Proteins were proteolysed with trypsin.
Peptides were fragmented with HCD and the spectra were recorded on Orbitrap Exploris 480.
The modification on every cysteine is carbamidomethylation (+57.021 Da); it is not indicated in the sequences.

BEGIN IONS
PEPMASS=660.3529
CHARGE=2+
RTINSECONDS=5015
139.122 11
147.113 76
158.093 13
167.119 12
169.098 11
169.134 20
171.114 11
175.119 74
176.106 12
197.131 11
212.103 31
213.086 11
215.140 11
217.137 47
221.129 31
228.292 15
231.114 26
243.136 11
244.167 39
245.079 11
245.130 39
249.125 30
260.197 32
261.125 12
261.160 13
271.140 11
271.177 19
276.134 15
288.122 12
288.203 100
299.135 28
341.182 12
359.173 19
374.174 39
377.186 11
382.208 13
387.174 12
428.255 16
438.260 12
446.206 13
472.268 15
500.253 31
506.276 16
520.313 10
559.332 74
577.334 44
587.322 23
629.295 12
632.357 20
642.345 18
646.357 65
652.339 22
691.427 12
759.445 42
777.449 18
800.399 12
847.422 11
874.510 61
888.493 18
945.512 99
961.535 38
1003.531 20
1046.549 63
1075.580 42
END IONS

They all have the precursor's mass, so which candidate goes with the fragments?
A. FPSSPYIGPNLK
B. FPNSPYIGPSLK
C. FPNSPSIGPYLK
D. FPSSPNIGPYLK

C, FPNSPSIGPYLK. Matched b and y ions: 4 for A, 9 for B, 12 for C and 7 for D.

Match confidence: 99%
What each peak is: 147.11 -> y_1, 874.51 -> y_8, 217.14 -> a_2, 577.33 -> y_5, 759.45 -> y_7-H2O, 1075.58 -> y_10, 245.13 -> b_2, 961.54 -> y_9, 260.20 -> y_2, 299.14 -> internal PNS, 359.17 -> b_3, 777.45 -> y_7, 472.27 -> y_9-H2O²⁺, 446.21 -> b_4, 800.40 -> b_8, 520.31 -> y_4
Looks chimeric with: GAFTGEISPAMIK, 2+, precursor 661.35. Ions: 276.13 -> b_3, 377.19 -> b_4, 559.33 -> y_5, 646.36 -> y_6, 888.49 -> y_8, 945.51 -> y_9